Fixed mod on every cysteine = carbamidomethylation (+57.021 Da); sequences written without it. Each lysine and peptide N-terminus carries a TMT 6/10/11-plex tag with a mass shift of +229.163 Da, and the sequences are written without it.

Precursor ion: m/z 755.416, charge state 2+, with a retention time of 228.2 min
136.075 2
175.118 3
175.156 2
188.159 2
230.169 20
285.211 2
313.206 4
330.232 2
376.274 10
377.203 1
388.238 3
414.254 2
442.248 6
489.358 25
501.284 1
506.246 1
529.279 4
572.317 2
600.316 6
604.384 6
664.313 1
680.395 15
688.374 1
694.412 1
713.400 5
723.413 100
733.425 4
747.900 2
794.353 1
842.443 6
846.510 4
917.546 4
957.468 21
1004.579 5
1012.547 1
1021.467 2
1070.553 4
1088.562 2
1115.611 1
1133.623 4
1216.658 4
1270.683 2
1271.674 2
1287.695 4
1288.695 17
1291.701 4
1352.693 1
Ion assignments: y1 = 376.274; y2 = 489.358; y3 = 604.384; y4 = 733.425; y5 = 846.510; y6 = 917.546; y7 = 1004.579; y8 = 1133.623; b1 = 377.203; b2 = 506.246; b4 = 664.313; b7 = 1021.467; y8-H2O = 1115.611; b2-CH4SO = 442.248; b3-CH4SO = 529.279; b4-CH4SO = 600.316; b5-CH4SO = 713.400; b6-CH4SO = 842.443; b7-CH4SO = 957.468; b8-CH4SO = 1070.553; precursor-CH4SO++ = 723.413; whole tag = 230.169
Proposed peptide: M(ox)ESALEDLK
Est. probability: 99%
Competing matches: none in contention
Monoisotopic mass: 1508.8162 Da | Intensity explained: 75% | Protein: Flagellar associated protein (CHLRE_14g614850v5, A0A2K3CXH6) | Position in protein: 1209-1217 | Precursor neutral mass: 1508.817 Da | Residues whose order the peaks leave open: none

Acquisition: The sample was sourced from Chlamydomonas reinhardtii. Recorded for this sample: method: TMT 6-plex, Q Exactive Plus. Enzyme: trypsin. Fragment ions were generated by HCD.